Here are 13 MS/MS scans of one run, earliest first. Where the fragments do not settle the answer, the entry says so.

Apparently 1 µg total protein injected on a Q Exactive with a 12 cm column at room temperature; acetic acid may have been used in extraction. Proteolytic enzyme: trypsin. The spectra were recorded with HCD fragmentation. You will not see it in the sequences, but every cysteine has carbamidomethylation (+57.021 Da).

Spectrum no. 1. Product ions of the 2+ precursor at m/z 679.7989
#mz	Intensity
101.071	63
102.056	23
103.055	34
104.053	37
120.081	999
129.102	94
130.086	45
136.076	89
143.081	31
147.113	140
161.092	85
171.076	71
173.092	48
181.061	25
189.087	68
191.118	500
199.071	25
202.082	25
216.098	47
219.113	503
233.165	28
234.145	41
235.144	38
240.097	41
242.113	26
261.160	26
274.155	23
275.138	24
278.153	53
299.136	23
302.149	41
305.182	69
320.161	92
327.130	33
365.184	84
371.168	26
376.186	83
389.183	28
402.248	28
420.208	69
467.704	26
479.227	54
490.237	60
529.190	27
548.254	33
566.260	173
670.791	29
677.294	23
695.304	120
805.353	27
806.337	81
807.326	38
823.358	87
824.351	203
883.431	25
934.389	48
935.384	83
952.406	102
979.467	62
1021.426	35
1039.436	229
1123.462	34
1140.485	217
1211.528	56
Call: FATSQQ[Deamidated]ESNSMK (prob. 0.50) or FATSQ[Deamidated]QESNSMK (prob. 0.50)
The doubt is over which residue is modified.
Annotated peaks (best match): {"101.071": "immonium Q", "102.056": "immonium E", "104.053": "immonium M", "120.081": "immonium F", "129.102": "y(1)-H2O", "130.086": "y(1)-NH3", "147.113": "y(1)", "161.092": "int(TS-CO)", "171.076": "int(TS-H2O)", "173.092": "int(AT)", "189.087": "int(TS)", "191.118": "a(2)", "202.082": "int(SN)", "216.098": "int(SQ)", "219.113": "b(2)", "278.153": "y(2)", "302.149": "b(3)-H2O", "320.161": "b(3)", "365.184": "y(3)", "389.183": "b(4)-H2O", "467.704": "y(8)-H2O²⁺", "479.227": "y(4)", "548.254": "y(5)-H2O", "566.260": "y(5)", "670.791": "precursor-H2O²⁺", "677.294": "y(6)-H2O", "695.304": "y(6)", "806.337": "y(7)-H2O", "807.326": "y(7)-NH3", "824.351": "y(7)", "934.389": "y(8)-H2O", "935.384": "y(8)-NH3", "952.406": "y(8)", "1021.426": "y(9)-H2O", "1039.436": "y(9)", "1123.462": "y(10)-NH3", "1140.485": "y(10)", "1211.528": "y(11)"}

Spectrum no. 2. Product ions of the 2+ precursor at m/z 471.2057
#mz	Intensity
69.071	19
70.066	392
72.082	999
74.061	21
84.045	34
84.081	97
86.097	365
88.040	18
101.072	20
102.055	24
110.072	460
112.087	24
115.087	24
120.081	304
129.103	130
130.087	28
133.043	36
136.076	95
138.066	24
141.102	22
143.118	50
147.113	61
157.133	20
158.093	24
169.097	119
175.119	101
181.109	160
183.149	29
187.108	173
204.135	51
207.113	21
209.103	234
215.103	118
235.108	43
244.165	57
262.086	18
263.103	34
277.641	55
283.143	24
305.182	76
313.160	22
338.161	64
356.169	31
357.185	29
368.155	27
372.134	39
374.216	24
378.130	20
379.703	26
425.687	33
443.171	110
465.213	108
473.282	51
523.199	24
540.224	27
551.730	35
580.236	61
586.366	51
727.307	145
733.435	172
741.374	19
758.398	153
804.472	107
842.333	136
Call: VDFDCTGK (prob. 0.99)
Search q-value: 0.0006
Annotated peaks: {"72.082": "immonium V", "74.061": "immonium T", "84.081": "immonium K-NH3", "88.040": "immonium D", "120.081": "immonium F", "129.103": "y(1)-H2O", "130.087": "y(1)-NH3", "133.043": "immonium C(cam)", "147.113": "y(1)", "187.108": "a(2)", "204.135": "y(2)", "215.103": "b(2)", "305.182": "y(3)", "378.130": "int(DFD)", "465.213": "y(4)", "580.236": "y(5)", "727.307": "y(6)", "842.333": "y(7)"}

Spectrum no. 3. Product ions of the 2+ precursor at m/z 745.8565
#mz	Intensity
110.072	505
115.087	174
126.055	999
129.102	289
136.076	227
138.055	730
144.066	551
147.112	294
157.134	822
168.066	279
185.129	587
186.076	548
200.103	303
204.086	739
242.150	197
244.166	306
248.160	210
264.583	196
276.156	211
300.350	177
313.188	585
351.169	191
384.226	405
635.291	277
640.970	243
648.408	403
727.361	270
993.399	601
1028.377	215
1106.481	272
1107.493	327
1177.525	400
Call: unidentified

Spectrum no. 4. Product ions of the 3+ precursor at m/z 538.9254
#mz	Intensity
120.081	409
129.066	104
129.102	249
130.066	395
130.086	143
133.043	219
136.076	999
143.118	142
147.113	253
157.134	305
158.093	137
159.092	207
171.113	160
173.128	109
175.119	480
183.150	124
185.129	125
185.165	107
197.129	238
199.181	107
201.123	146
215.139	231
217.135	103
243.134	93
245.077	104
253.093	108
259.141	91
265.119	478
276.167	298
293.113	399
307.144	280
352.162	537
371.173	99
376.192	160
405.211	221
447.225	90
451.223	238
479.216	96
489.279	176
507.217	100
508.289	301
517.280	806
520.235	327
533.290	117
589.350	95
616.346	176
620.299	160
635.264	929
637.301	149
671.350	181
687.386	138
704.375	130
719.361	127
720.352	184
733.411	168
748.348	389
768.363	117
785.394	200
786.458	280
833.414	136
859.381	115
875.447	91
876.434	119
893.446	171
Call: VDHVWTQIDDETR isolated at M+1 (prob. 0.99)
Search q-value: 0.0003
Annotated peaks: {"158.093": "y(1)-NH3", "159.092": "immonium W", "175.119": "y(1)", "259.141": "y(2)-NH3", "276.167": "y(2)", "352.162": "b(3)", "405.211": "y(3)", "520.235": "y(4)", "635.264": "y(5)", "720.352": "b(6)-H2O", "748.348": "y(6)", "859.381": "y(7)-NH3"}

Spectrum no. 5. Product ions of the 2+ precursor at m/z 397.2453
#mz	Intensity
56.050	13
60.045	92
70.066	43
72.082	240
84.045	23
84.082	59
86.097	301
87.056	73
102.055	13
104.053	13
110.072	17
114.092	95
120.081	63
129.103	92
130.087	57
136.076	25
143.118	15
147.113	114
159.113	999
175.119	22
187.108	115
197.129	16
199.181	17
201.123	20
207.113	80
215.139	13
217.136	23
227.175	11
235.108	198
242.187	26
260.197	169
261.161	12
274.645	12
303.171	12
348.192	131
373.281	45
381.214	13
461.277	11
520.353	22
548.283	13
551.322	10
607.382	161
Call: SVSFILK (prob. 0.50) or SVSFLLK (prob. 0.50)
I/L variants: identical fragment masses.
Annotated peaks (best match): {"60.045": "a(1)", "72.082": "immonium V", "84.082": "immonium K-NH3", "86.097": "immonium L/I", "120.081": "immonium F", "129.103": "y(1)-H2O", "130.087": "y(1)-NH3", "147.113": "y(1)", "159.113": "a(2)", "187.108": "b(2)", "199.181": "int(IL-CO)", "207.113": "int(SF-CO)", "227.175": "int(IL)", "235.108": "int(SF)", "242.187": "y(2)-H2O", "260.197": "y(2)", "261.161": "int(FI)", "348.192": "int(SFI)", "373.281": "y(3)", "461.277": "int(SFIL)", "520.353": "y(4)", "607.382": "y(5)"}

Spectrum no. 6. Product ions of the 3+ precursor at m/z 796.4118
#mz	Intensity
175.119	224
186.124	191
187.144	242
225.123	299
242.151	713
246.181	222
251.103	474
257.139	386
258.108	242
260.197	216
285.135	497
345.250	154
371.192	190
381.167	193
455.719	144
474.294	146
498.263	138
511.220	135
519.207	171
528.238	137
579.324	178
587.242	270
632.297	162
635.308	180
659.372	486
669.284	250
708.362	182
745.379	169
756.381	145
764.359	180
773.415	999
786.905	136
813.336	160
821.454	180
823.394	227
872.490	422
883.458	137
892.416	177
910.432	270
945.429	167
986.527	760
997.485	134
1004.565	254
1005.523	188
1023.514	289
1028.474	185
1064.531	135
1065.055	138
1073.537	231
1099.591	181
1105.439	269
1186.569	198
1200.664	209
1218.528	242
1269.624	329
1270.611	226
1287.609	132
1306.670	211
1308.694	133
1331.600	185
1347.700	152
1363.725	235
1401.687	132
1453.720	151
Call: LQESEVHSIYTLNVNGQEVVK isolated at M+1 (prob. 0.90)
Annotated peaks: {"225.123": "b(2)-NH3", "242.151": "b(2)", "246.181": "y(2)", "258.108": "int(QE)", "345.250": "y(3)", "371.192": "b(3)", "455.719": "b(8)²⁺", "474.294": "y(4)", "635.308": "b(11)-H2O²⁺", "659.372": "y(6)", "756.381": "y(7)-NH3", "773.415": "y(7)", "823.394": "b(7)", "872.490": "y(8)", "892.416": "b(8)-H2O", "910.432": "b(8)", "986.527": "y(9)", "1023.514": "b(9)", "1064.531": "y(19)-NH3²⁺", "1186.569": "b(10)", "1200.664": "y(11)", "1269.624": "b(11)-H2O", "1270.611": "b(11)-NH3", "1287.609": "b(11)", "1363.725": "y(12)"}

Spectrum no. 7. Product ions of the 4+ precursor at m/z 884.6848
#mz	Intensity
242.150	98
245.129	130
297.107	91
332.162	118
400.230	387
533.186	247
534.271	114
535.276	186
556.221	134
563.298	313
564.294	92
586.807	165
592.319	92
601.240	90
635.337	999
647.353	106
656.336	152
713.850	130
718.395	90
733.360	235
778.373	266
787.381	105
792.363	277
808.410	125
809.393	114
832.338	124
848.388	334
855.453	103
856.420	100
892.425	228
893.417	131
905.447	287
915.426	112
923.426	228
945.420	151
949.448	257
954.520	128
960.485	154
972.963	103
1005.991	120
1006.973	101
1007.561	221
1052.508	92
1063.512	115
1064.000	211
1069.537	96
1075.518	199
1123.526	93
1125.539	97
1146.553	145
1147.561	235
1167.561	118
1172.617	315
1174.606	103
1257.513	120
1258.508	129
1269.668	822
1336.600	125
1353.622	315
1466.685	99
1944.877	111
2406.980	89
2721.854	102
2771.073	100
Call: SAYPFSTFLDQHSGQLNASDVPPELWHSLYK isolated at M+1 (prob. 0.55)
Annotated peaks: {"332.162": "int(AYP)", "586.807": "y(9)²⁺", "635.337": "y(10)²⁺", "647.353": "y(5)", "1172.617": "y(9)", "1269.668": "y(10)"}

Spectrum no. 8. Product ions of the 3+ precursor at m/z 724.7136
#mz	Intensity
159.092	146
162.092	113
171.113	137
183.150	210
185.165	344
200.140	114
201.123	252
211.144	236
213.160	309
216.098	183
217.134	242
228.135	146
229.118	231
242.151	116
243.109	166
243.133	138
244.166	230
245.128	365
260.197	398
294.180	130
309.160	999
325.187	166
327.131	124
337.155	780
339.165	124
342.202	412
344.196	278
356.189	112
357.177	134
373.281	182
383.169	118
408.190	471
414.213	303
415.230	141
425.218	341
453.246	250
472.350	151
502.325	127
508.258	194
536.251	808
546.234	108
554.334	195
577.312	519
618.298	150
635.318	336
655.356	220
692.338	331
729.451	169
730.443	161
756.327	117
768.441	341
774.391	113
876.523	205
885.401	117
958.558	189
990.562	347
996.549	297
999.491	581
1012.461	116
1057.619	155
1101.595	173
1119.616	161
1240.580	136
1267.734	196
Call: [Delta:H(2)C(2)]-YFAQVGFSQQNFEQVILK (prob. 0.90)
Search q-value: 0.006
Annotated peaks: {"162.092": "a(1)", "260.197": "y(2)", "309.160": "a(2)", "337.155": "b(2)", "339.165": "int(EQV-H2O)", "357.177": "int(EQV)", "373.281": "y(3)", "408.190": "b(3)", "472.350": "y(4)", "508.258": "a(4)", "536.251": "b(4)", "618.298": "b(5)-NH3", "635.318": "b(5)", "692.338": "b(6)", "729.451": "y(6)", "876.523": "y(7)", "990.562": "y(8)", "1101.595": "y(9)-NH3"}

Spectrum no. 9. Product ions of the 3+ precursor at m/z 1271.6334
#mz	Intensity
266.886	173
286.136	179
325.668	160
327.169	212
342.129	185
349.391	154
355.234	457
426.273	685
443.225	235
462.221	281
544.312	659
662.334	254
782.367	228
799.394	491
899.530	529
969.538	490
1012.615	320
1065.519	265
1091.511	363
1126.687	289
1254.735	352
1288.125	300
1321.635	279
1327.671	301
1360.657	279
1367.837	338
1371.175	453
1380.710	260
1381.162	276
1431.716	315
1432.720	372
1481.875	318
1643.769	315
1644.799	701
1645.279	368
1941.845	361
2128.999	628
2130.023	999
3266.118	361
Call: LQLAVGGEAVNSVDDLTPEDLGWAGLVYEHSLGEEK isolated at M+2 (prob. 0.90)
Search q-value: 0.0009
Annotated peaks: {"342.129": "int(PED)", "355.234": "b(3)", "426.273": "b(4)", "462.221": "y(4)", "662.334": "y(6)", "782.367": "y(7)-NH3", "799.394": "y(7)", "1091.511": "y(9)", "1360.657": "y(12)", "1371.175": "y(25)-H2O²⁺", "1431.716": "y(13)", "1432.720": "y(13) M+1", "1643.769": "y(31)²⁺", "2128.999": "y(19)"}

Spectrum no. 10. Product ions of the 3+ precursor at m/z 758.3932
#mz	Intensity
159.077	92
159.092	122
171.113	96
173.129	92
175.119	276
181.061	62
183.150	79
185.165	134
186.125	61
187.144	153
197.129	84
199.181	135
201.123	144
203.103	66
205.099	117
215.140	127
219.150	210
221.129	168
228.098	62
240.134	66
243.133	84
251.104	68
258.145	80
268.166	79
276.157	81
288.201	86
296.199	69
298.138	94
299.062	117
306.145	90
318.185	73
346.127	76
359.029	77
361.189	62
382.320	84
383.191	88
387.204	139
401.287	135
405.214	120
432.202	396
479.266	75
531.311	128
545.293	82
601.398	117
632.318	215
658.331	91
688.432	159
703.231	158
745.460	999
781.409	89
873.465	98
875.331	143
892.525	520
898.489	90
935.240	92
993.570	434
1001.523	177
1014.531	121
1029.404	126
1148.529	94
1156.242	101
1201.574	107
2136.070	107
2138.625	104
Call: VFGTVTEDMDALTFGSTVLLR isolated at M+1 (prob. 0.90)
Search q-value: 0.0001
Annotated peaks: {"175.119": "y(1)", "219.150": "a(2)", "240.134": "int(GTV-H2O)", "258.145": "int(GTV)", "288.201": "y(2)", "306.145": "int(FGT)", "387.204": "b(4)-H2O", "401.287": "y(3)", "405.214": "b(4)", "601.398": "y(5)", "688.432": "y(6)", "745.460": "y(7)", "892.525": "y(8)", "993.570": "y(9)"}

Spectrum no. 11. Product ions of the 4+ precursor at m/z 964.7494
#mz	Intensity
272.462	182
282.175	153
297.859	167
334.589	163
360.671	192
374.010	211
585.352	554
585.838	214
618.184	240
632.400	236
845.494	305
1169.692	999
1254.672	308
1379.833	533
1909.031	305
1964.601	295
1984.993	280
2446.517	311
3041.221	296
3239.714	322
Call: LSNTINTLLM[Oxidation]DLGLDDEEGTNAEPIPVQNVTASILK isolated at M+1 (prob. 0.55)
Annotated peaks: {"585.352": "y(11)²⁺", "632.400": "y(6)", "1169.692": "y(11)", "1379.833": "y(13)"}

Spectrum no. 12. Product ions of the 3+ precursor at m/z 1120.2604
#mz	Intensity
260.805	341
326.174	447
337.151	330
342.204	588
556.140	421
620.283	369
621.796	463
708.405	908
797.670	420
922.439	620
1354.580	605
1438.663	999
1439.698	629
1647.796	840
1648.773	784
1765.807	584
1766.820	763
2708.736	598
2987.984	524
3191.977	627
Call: DLLATLNQVEIGVLINNVGMSYEYPDVLHK isolated at M+1 (prob. 0.55)
Annotated peaks: {"342.204": "b(3)", "708.405": "y(6)", "1438.663": "y(12)", "1765.807": "y(15)", "1766.820": "y(15) M+1"}

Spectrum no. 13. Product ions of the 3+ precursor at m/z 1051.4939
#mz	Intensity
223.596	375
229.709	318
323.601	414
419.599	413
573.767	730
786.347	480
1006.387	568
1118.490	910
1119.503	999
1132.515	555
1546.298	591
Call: FIDGGMISNNPVLDLMSDIGFYNTTCQK isolated at M+2 (prob. 0.55)
Annotated peaks: {"1118.490": "y(9)", "1119.503": "y(9) M+1"}